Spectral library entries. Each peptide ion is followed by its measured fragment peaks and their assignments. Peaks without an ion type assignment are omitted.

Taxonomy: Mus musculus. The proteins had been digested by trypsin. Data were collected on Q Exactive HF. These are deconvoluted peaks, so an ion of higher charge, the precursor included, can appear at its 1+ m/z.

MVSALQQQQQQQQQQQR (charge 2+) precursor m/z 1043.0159
175.119 22 y1
257.124 23 int. QQ
303.179 26 y2
431.236 41 y3
559.296 42 y4
687.354 27 y5
815.417 37 y6
943.470 35 y7
1071.530 27 y8
1199.597 47 y9
1438.683 29 y11-17
1455.707 100 y11
1583.769 22 y12
How sure: 99%